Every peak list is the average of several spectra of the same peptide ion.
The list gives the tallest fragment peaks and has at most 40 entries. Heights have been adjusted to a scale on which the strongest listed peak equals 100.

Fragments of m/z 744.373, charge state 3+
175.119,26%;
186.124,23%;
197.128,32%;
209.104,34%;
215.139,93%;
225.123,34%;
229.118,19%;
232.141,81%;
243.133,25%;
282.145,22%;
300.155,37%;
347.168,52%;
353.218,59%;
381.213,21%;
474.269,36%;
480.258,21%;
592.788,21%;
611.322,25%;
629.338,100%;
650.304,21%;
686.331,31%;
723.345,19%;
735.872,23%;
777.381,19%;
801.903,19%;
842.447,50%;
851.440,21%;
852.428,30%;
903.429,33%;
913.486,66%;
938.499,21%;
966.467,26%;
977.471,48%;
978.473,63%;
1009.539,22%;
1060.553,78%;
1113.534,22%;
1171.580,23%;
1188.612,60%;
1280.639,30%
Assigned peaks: [(175.12, "y1"), (232.14, "y2"), (842.45, "y7"), (913.49, "y8"), (1060.55, "y9"), (1188.61, "y10"), (801.90, "y15 2+"), (852.43, "y16 2+"), (243.13, "b2"), (300.16, "b3"), (686.33, "b7"), (735.87, "y13-H2O 2+"), (225.12, "b2-H2O"), (282.15, "b3-H2O"), (381.21, "b4-H2O"), (215.14, "a2"), (229.12, "VE internal"), (347.17, "QFA internal")]
Peptide: EIGVETGGSNVQFAVNPK[+58.0055]NGR (secure)
Calculated mass: 2230.0978 Da
Species: Escherichia coli

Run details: Derived from Escherichia coli. Which fragmentation method? HCD.